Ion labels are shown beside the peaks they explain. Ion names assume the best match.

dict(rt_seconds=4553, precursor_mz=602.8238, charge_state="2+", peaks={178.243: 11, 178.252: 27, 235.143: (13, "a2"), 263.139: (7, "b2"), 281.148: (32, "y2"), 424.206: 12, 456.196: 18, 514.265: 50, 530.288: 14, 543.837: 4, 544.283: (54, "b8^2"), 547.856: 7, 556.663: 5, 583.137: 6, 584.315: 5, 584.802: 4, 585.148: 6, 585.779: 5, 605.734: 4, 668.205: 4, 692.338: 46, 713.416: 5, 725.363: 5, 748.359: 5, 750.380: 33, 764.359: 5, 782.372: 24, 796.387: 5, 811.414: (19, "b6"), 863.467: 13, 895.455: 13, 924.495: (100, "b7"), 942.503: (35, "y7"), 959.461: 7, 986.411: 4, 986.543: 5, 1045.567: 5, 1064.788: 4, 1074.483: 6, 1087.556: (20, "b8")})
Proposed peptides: {"VYAKYWIYV": 0.99}
Mods: none
Calculated monoisotopic mass: 1203.6328 Da
Precursor error: +0.2 ppm
Matched intensity: 43%
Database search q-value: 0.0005
Protein's organism: Homo sapiens

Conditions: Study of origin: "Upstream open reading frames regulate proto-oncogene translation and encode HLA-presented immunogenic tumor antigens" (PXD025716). Organism: Homo sapiens. The sample: material: CD34-enriched hematopoietic progenitor cells from mobilized blood; clinical group: benign (no hematological malignancy); extract: HLA class I peptides (W6/32 immunoaffinity); method: nano-LC-MS/MS, Orbitrap Fusion Lumos, CID, positive. No protease step here; the peptides were measured undigested. Fragmentation method: CID.